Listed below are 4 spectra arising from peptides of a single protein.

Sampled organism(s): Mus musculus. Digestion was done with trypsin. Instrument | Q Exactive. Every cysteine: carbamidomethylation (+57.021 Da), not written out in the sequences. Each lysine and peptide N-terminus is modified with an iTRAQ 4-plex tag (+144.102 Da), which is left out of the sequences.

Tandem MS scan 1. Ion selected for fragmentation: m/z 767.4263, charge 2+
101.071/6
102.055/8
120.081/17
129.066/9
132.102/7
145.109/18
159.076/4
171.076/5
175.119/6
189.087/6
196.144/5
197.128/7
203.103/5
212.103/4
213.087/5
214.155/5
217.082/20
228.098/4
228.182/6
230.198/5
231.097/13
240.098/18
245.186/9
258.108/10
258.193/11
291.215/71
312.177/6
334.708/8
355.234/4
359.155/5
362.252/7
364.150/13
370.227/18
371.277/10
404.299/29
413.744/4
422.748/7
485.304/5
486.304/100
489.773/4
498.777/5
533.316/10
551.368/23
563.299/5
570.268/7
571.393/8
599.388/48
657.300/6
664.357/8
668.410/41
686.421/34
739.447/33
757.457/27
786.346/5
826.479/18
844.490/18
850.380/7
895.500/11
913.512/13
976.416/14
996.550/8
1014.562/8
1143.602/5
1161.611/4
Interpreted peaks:
101.071	Imm-Q
102.055	Imm-E
132.102	y1
145.109	tag ion
159.076	int. SA
171.076	int. ST-18
189.087	int. ST
203.103	int. TE-28
213.087	int. TE-18
230.198	a1
231.097	int. TE
240.098	int. EQ-18
245.186	y2
258.108	int. EQ
258.193	b1
355.234	y3-18
359.155	int. TEQ
371.277	b2
486.304	b3
571.393	a4
599.388	b4
668.410	b5-18
686.421	b5
739.447	b6-18
757.457	b6
826.479	b7-18
844.490	b7
913.512	b8-18
1014.562	b9-18
1143.602	b10-18
1161.611	b10
Top hit: LLDISASSTEQIL
Probability correct: 99%

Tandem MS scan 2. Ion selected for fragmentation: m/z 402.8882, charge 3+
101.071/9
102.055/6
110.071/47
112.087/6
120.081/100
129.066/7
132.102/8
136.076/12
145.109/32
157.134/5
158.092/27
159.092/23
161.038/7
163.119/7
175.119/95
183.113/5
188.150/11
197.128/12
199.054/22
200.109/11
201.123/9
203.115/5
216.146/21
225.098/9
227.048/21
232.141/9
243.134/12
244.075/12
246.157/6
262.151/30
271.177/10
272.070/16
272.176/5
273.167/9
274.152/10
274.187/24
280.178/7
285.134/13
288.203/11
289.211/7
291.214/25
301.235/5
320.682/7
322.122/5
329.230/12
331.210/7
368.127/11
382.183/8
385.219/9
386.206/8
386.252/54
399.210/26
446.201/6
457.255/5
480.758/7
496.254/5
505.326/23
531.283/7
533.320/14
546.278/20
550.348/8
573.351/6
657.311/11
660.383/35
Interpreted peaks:
101.071	Imm-Q
110.071	Imm-H
112.087	Imm-R-17
120.081	Imm-F
145.109	tag ion
158.092	y1-17
175.119	y1
188.150	a1
200.109	y3(2+)
216.146	b1
225.098	int. HS
262.151	y2
285.134	int. FH
301.235	a2
329.230	b2
382.183	y3-17
386.252	b3
399.210	y3
496.254	y8(2+)
505.326	a4
533.320	b4
546.278	y4
657.311	y5-17
Top hit: ALGFQFHSR
Probability correct: 99%

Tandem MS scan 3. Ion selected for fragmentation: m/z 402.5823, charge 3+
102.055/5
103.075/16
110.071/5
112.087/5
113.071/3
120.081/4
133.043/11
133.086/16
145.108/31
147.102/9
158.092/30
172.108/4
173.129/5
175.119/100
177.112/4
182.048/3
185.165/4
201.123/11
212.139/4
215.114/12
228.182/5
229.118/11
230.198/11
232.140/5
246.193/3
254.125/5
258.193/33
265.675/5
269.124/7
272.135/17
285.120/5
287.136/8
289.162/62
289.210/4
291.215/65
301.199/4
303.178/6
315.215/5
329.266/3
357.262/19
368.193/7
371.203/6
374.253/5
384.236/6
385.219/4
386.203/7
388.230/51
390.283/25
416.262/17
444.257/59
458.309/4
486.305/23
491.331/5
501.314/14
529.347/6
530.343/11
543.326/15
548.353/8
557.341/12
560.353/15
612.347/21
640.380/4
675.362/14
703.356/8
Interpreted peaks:
102.055	Imm-E
145.108	tag ion
230.198	a1
258.193	b1
265.675	y4-18(2+)
291.215	y1
315.215	b2
390.283	y2
416.262	a3
444.257	b3
491.331	y3
529.347	a4
530.343	y4-18
548.353	y4
557.341	b4
640.380	b5-18
Top hit: LGELTGTVK
Probability correct: 99%

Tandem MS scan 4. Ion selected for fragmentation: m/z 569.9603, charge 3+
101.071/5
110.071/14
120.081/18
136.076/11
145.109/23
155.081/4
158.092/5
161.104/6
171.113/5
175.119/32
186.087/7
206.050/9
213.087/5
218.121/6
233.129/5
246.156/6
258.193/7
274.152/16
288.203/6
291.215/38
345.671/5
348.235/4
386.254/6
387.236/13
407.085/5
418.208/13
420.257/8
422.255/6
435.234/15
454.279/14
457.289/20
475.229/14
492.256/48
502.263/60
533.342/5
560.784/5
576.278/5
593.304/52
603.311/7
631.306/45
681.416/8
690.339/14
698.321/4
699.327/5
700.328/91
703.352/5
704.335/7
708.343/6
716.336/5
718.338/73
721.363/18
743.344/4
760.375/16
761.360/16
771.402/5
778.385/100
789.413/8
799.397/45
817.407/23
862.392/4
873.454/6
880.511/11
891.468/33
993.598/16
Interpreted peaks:
101.071	Imm-Q
136.076	Imm-Y
145.109	tag ion
155.081	int. GP
158.092	y1-17
171.113	int. LG
175.119	y1
186.087	int. GQ
218.121	y3(2+)
246.156	a1
274.152	b1
387.236	b2
418.208	y3-17
435.234	y3
475.229	y4-17
492.256	y4
502.263	b3
576.278	y5-17
593.304	y5
603.311	a4
631.306	b4
690.339	a5
700.328	b5-18
703.352	y6-18
704.335	y6-17
718.338	b5
721.363	y6
760.375	y7-18
761.360	y7-17
778.385	y7
789.413	a6
799.397	b6-18
817.407	b6
873.454	y8-18
891.468	y8
Top hit: ELDESVLGQTGPYR
Probability correct: 99%

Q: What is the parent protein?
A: Mitochondrial import inner membrane translocase subunit TIM44 (Timm44, O35857).

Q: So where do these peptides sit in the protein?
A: LGELTGTVK (122-130), ELDESVLGQTGPYR (189-202), ALGFQFHSR (360-368), LLDISASSTEQIL (440-452).

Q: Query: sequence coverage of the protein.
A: Coverage = 45/452 residues = 10%.